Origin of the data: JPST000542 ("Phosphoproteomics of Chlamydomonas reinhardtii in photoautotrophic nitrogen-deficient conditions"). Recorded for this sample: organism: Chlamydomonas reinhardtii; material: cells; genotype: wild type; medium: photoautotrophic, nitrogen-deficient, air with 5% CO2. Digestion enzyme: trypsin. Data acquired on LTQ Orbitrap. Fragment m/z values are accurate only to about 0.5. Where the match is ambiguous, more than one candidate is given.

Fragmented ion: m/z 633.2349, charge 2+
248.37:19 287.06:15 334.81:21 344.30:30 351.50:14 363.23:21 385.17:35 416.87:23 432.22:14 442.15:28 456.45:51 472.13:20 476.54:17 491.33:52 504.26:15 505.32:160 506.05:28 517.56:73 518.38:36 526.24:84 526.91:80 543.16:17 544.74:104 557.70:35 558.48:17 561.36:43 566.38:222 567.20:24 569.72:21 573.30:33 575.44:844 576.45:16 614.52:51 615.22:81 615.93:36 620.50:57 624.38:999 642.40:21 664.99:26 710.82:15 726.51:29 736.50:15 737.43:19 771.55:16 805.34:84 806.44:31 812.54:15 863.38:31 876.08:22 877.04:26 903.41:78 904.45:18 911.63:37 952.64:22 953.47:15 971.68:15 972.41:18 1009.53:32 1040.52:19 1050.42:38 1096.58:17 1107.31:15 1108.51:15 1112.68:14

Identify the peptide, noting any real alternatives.
GTGFS[+79.9663]FFGT[+79.9663]GK
ID confidence: 99%

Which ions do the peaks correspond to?
385.17: y3; 442.15: y4; 903.41: y7; 1050.42: y8; 363.23: b4; 344.30: y4-H3PO4; 491.33: y5-H3PO4; 805.34: y7-H3PO4; 1009.53: y9-H3PO4; 505.32: y9-H3PO4^2; 432.22: b5-H3PO4; 726.51: b7-H3PO4; 863.38: b8-H2O; 624.38: p-H2O^2; 904.45: y7+i

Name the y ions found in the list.
y3, y4, y7 and y8.

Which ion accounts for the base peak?
For m/z 624.38, the assignment is p-H2O^2: the whole peptide after loss of water.

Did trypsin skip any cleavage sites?
None were missed.